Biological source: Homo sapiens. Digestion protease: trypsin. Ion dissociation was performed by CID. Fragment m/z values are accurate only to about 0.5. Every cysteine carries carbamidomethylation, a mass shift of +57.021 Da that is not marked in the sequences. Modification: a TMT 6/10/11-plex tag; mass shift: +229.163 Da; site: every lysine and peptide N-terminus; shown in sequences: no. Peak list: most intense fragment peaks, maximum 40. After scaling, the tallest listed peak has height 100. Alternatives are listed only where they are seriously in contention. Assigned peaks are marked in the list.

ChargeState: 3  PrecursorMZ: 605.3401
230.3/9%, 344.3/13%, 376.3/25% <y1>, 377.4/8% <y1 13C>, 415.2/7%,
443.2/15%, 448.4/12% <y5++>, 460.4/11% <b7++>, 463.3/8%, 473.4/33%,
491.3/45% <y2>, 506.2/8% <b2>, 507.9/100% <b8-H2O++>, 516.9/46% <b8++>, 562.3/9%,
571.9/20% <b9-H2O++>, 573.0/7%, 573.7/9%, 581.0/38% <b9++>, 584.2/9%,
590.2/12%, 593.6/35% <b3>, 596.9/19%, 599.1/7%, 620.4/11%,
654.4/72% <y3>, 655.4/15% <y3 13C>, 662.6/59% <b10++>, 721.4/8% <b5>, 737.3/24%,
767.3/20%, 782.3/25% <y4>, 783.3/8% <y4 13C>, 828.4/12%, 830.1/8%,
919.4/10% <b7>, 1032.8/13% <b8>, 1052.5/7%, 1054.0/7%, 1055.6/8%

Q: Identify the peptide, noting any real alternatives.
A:
- YLSAGPTLQYDK, probability 99%

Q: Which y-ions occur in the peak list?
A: y1, y2, y3, y4 and y5.